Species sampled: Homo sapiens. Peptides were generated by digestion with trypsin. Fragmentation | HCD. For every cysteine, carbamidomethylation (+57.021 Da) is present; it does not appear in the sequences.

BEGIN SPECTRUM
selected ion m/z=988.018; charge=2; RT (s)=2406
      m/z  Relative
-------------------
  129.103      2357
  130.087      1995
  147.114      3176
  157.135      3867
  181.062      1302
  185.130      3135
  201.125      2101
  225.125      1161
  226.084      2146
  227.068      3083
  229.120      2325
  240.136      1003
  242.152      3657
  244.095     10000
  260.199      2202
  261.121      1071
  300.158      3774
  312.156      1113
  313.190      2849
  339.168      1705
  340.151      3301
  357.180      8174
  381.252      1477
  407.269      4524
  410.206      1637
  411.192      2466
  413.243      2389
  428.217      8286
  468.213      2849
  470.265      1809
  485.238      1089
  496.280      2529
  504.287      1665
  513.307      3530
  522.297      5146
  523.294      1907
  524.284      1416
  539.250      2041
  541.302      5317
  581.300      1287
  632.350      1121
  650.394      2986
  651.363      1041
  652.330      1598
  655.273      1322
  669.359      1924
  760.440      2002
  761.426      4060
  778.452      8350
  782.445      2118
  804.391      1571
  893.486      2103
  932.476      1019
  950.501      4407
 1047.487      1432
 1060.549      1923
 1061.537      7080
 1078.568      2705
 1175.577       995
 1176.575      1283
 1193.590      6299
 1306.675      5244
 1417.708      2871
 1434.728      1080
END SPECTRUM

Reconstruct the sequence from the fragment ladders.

The precursor ion at m/z 988.018 carries charge 2+, so its neutral mass is 1974.021 Da.

Take water plus a proton (19.018) as the start and read the y series from the C-terminus:
y1 147.114: +128.096 = K
y2 260.199: +113.085 = L/I
y3 407.269: +147.070 = F
y4 522.297: +115.028 = D
y5 650.394: +128.097 = K
y6 778.452: +128.058 = Q
y7 893.486: +115.034 = a mass that would fit D
y8 950.501: +57.015 = G
y9 1078.568: +128.067 = Q
y10 1193.590: +115.022 = D
y11 1306.675: +113.085 = L/I
y12 1434.728: +128.053 = Q
Subtracting the last y ion from MH+: 540.30 = residues not identified by this step

b series from the N-terminal end, starting value H+ (1.007):
b2 185.130: +184.123 = a gap that fits A + L/I (order open)
b3 313.190: +128.060 = Q
b4 428.217: +115.027 = D
b5 541.302: +113.085 = L/I
b6 669.359: +128.057 = Q
b7 782.445: +113.086 = L/I

Putting the steps together: [gap 184.123]QDLQLDQG[gap 115.034]QKDFLK. This is not a full sequence. L is written for L/I.

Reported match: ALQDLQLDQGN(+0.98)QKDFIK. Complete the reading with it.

184.123 = AL (calculated 184.121)
115.034 = N(+0.98) (calculated 115.027)
Calculated mass 1974.006 Da; observed 1974.021 Da.

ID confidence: 99%
Peak identities: y1-H2O (129.10), y1-NH3 (130.09), y1 (147.11), a2 (157.14), b2 (185.13), int DL-CO (201.13), int DL (229.12), int LQ (242.15), int QD (244.10), y2 (260.20), b3 (313.19), int LQD (357.18), y3 (407.27), b4-H2O (410.21), b4-NH3 (411.19), b4 (428.22), int LQDL (470.27), int QDLQ (485.24), y4-H2O (504.29), a5 (513.31), y4 (522.30), b5-H2O (523.29), b5 (541.30), y5 (650.39), b6-NH3 (652.33), b6 (669.36), y6-H2O (760.44), y6-NH3 (761.43), y6 (778.45), b7 (782.45), y7 (893.49), y8 (950.50), y9-H2O (1060.55), y9-NH3 (1061.54), y9 (1078.57), y10-H2O (1175.58), y10-H2O+i (1176.58), y10 (1193.59), y11 (1306.68), y12-NH3 (1417.71), y12 (1434.73)